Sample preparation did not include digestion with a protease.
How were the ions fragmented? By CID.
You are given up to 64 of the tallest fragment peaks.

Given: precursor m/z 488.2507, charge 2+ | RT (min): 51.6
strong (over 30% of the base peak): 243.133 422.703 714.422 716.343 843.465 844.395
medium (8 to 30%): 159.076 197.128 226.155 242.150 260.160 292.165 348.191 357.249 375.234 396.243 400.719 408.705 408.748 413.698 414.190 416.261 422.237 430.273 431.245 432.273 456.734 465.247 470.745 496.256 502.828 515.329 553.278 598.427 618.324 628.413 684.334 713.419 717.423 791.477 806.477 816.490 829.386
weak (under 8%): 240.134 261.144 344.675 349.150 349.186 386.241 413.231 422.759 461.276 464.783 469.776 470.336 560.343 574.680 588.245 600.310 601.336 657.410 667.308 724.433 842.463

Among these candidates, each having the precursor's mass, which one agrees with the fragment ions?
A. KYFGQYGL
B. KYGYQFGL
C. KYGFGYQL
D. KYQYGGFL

C
Matched fragment ions of the b and y series: 5 for A, 5 for B, 9 for C and 4 for D.

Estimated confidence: 99%
Fragment ions: 260.160 y2, 684.334 y6, 292.165 b2, 349.186 b3, 496.256 b4, 553.278 b5, 716.343 b6, 844.395 b7, 422.703 b7^2, 242.150 y2-H2O, 243.133 y2-NH3, 667.308 y6-NH3, 413.698 b7-H2O^2, 414.190 b7-NH3^2, 349.150 int GYQ